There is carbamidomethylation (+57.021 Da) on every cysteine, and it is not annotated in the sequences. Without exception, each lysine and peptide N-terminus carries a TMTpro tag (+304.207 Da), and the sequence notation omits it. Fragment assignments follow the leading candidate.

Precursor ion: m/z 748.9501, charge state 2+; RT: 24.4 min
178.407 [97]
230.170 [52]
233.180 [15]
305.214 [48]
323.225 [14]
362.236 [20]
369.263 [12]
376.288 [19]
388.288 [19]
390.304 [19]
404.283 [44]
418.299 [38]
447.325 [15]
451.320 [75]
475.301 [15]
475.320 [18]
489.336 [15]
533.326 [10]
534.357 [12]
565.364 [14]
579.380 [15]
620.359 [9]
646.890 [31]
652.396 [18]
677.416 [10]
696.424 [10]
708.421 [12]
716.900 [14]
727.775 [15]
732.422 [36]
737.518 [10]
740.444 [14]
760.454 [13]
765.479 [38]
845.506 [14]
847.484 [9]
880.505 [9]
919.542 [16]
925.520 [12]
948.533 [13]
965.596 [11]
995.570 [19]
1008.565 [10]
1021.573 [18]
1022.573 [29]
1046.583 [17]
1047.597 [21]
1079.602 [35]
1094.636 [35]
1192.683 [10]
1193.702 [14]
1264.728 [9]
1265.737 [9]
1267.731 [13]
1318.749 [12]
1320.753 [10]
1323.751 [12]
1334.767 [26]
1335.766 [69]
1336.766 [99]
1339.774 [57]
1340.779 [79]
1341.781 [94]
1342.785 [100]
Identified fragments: {"y1 +K": 451.320, "y2 +N": 565.364, "y3 +S": 652.396, "y4 +L": 765.479, "y5 +D": 880.505, "y6 +Q": 1008.565, "y7 +A": 1079.602, "b1 +I": 418.299, "b2 +A": 489.336, "b4 +QD": 732.422, "b5 +L": 845.506, "b7 +SN": 1046.583, "a1": 390.304, "prec-NH3(2+)": 740.444, "intact tag": 305.214}
Best candidate: IAQDLSNK, probability 99%
Molecular formula: C53[13C]14H115N13[15N]4O20; Precursor error: +0.1 ppm; Explained intensity: 24%; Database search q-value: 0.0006; Source protein: Ubiquitin-associated protein 2 (UBAP2, Q5T6F2); Location: 235-242; Organism: Homo sapiens; Observed mass: 1495.886 Da

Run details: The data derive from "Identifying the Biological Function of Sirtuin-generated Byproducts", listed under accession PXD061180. The sample analysed here came from Homo sapiens. Conditions of this sample: strain: HCT116; material: cell lysate; extract: soluble fraction after 48-58 °C heat gradient; multiplexed treatments: water control, O-acetyl-ADP-ribose, ADP-ribose, nicotinamide, NAD, AMP (1 mM each). The protease used was trypsin. The instrument was Orbitrap Fusion Lumos, and the fragmentation method was HCD.